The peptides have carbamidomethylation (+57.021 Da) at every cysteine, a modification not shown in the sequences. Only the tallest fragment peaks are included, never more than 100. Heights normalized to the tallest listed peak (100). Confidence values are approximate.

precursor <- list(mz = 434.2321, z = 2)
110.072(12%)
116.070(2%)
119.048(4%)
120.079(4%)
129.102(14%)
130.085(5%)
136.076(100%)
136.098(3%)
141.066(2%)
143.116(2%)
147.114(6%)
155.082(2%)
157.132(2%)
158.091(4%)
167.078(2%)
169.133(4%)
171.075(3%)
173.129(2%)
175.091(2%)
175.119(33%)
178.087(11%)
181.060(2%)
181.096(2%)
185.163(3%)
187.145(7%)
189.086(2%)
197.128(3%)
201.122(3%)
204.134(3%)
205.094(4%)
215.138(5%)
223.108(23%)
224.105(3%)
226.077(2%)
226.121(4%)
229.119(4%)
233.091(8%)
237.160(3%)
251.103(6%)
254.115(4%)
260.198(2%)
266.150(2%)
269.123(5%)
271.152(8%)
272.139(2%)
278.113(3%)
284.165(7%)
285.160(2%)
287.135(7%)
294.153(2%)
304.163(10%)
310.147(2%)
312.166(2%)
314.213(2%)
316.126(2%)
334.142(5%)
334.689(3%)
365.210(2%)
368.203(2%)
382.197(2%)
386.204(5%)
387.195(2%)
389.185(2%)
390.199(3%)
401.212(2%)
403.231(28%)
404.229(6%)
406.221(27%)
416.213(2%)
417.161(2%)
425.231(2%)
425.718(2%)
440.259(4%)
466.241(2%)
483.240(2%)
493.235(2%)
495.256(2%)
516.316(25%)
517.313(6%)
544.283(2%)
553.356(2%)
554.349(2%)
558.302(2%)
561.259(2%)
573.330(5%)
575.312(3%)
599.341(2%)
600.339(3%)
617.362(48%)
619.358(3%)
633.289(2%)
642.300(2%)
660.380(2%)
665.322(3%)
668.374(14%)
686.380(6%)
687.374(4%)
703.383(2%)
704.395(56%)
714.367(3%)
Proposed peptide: YSTLVER (prob. 99%)
Mods: none; Calculated mass: 866.4498 Da; Error: -0.2 ppm; Intensity explained: 59%; Bond coverage: 6 of 6; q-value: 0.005
Peak annotations: 175.119 = y1 | 304.163 = y2 | 403.231 = y3 | 516.316 = y4 | 617.362 = y5 | 704.395 = y6 | 251.103 = b2 | 158.091 = y1-17 | 287.135 = y2-17 | 386.204 = y3-17 | 600.339 = y5-17 | 686.380 = y6-18 | 687.374 = y6-17 | 233.091 = b2-18 | 334.142 = b3-18 | 223.108 = a2 | 425.231 = prec-18^2 | 425.718 = prec-17^2 | 171.075 = int ST-18 | 187.145 = int TL-28 | 189.086 = int ST | 197.128 = int TL-18 | 215.138 = int TL | 229.119 = int VE | 136.076 = imm Y

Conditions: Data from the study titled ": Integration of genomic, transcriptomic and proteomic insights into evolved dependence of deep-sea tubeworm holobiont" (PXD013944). Recorded for this sample: organism: Paraescarpia echinospica with endosymbiont; material: trophosome; setting: deep-sea cold seep. Enzyme used for proteolysis: trypsin. Spectra were acquired on LTQ Orbitrap.